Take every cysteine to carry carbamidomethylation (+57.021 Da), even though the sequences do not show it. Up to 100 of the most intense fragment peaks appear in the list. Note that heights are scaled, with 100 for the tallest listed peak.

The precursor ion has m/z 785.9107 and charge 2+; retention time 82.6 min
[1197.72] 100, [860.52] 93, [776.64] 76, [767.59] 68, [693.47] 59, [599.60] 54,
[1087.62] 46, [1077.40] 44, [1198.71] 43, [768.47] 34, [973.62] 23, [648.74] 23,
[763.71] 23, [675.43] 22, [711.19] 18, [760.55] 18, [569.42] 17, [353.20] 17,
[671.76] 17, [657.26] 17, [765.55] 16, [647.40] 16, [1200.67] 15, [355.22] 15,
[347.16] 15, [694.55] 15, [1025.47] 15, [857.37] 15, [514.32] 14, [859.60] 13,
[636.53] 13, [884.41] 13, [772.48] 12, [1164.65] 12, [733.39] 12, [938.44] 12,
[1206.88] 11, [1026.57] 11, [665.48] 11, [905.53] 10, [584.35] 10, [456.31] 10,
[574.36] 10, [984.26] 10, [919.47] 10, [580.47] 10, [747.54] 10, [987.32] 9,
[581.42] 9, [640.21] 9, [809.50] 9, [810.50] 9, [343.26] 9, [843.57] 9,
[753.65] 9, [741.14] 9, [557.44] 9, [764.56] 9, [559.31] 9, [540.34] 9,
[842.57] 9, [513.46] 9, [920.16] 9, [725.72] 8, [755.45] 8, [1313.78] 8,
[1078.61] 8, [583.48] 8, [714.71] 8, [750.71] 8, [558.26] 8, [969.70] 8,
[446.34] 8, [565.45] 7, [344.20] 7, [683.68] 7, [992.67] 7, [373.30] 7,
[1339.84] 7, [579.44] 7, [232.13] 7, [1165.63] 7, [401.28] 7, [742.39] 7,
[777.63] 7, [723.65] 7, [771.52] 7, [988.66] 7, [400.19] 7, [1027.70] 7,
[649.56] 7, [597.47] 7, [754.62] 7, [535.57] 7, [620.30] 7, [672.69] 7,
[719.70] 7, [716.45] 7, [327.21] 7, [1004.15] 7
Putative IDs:
#1 EQLLNIANTQVN[+0.9840]GR (confidence 99%)
PTMs: deamidation on N12
Theoretical neutral mass: 1569.8111 Da
Share of listed intensity explained: 30%
Backbone bonds with an ion: 10 of 13
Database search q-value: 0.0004
From protein: Flagellar hook-associated protein 3 (flgL, P96501)
Location: 119-132
Protein's organism: Bacillus subtilis
Precursor neutral mass: 1569.807 Da
Peak identities:
232.13: y2
343.26: a3
347.16: y3
353.20: b3-H2O
446.34: y4
456.31: a4
574.36: y5
580.47: b5-H2O
675.43: y6
693.47: b6-H2O
694.55: b6-H2O 13C
765.55: b7-NH3
771.52: y7-H2O
776.64: precursor-H2O^2
860.52: y8
973.62: y9
1087.62: y10
1200.67: y11
1313.78: y12
1339.84: b12

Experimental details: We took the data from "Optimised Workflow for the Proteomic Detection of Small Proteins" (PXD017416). Organism of origin: Bacillus subtilis subsp. subtilis str. 168. Sample details: strain: 168 trp+; material: cells; extract: trypsin digest; method: LTQ Orbitrap Elite, CID. Digestion: trypsin. Fragmentation | CID. Low-resolution MS/MS; allow 0.5 m/z on fragment masses.